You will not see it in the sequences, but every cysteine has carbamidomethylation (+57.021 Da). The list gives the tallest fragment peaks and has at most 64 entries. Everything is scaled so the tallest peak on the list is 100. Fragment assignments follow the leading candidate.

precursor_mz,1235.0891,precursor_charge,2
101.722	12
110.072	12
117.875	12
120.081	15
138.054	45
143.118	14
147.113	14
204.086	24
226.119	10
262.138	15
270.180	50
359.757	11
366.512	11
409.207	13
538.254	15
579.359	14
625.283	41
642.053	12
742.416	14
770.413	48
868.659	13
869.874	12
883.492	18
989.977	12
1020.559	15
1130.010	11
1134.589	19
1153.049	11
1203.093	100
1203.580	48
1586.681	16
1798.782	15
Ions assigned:
147.113	y1
262.138	y2
409.207	y3
538.254	y4
625.283	y5
1586.681	y13
270.180	b3
770.413	b7
883.492	b8
1020.559	b9
1134.589	b10
1153.049	b20-18^2+
143.118	a2
1203.093	precursor-64^2+
110.072	imm(H)
120.081	imm(F)
Proposed peptide: AVVLSHYIHNLSSEM[+15.9949]FSEFDK
How sure: 99%
Modifications: oxidation on M15
Molecular formula: C111H165N27O35S
Monoisotopic mass: 2468.1682 Da
Share of listed intensity explained: 60%
Bond coverage: 10 of 20
Observed mass: 2468.164 Da

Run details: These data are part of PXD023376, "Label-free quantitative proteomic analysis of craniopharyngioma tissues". Material from Homo sapiens was analysed. Sample details: material: tumor tissue; clinical group: adamantinomatous craniopharyngioma. Protein cleavage by trypsin. Note that the data were acquired on Q Exactive Plus with HCD fragmentation.